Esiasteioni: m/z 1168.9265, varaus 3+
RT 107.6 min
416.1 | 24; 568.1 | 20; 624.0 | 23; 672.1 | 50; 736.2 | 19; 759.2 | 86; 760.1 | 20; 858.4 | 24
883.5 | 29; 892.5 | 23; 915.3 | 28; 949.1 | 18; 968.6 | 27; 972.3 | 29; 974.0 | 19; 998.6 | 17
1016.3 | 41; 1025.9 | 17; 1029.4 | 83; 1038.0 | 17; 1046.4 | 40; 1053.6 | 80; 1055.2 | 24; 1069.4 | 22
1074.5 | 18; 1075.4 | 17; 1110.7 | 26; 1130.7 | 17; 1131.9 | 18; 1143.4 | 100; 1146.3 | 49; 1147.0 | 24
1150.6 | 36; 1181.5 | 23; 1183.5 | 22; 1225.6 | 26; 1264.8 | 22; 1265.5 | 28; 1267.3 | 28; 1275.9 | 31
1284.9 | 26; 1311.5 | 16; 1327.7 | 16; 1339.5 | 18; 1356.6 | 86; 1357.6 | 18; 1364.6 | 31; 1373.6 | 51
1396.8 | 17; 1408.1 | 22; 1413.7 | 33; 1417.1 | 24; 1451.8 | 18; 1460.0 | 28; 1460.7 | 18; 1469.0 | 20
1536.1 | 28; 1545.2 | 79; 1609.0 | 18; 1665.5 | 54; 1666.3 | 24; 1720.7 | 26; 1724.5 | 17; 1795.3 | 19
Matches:
1. LVINQPFAATQTEGSYDTLVNVNGGGVSGQAGAIR: 99%
Modified residues: none
Precursor mass error: -1.9 ppm
Observed mass: 3503.758 Da
Fragment annotation:
- y4, 416.1
- b5, 568.1
- y7, 672.1
- y8, 759.2
- y8 isotope, 760.1
- y9, 858.4
- b8, 883.5
- y10, 915.3
- b18(2+), 968.6
- y11, 972.3
- b19-H2O(2+), 1016.3
- b19(2+), 1025.9
- y12, 1029.4
- y22(2+), 1046.4
- y23(2+), 1110.7
- b21(2+), 1131.9
- y13, 1143.4
- b22(2+), 1181.5
- b11, 1183.5
- y25(2+) or y14-NH3, 1225.6
- y26(2+), 1275.9
- y27(2+), 1311.5
- y15-NH3, 1339.5
- y15, 1356.6
- y15 isotope, 1357.6
- b27-H2O(2+), 1364.6
- b27(2+), 1373.6
- b28-H2O(2+), 1408.1
- b13, 1413.7
- b28(2+), 1417.1
- y30(2+), 1469.0
- b31-H2O(2+), 1536.1
- b31(2+), 1545.2
- b33(2+), 1609.0
- b34(2+), 1665.5
- b16, 1720.7

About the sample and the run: Enzymatic digestion was performed using trypsin. Instrument and fragmentation method: Orbitrap Fusion Lumos, CID. Expect fragment mass errors of up to 0.5 m/z.